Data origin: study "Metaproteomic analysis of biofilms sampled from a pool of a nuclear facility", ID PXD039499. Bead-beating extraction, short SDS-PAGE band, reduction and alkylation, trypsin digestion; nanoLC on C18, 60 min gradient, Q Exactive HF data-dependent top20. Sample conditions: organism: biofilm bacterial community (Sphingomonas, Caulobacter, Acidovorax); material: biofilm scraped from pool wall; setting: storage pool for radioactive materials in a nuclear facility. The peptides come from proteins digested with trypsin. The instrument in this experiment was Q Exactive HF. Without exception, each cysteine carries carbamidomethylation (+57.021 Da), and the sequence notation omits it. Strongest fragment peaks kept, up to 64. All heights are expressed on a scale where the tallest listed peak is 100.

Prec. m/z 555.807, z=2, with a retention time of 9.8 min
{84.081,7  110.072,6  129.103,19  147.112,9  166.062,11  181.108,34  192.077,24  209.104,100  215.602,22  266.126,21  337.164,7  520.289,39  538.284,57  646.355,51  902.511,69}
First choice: AHGAKPPTGFK (prob. 0.99)
Modifications: none
Share of listed intensity explained: 76%
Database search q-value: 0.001
Order not fixed by the main ion series: P6-F10
Peak labels: 84.081 (Imm-K-NH3), 110.072 (Imm-H), 129.103 (y1-H2O), 147.112 (y1), 181.108 (a2), 209.104 (b2), 266.126 (b3), 337.164 (b4), 520.289 (y10 2+), 646.355 (y6), 902.511 (y9)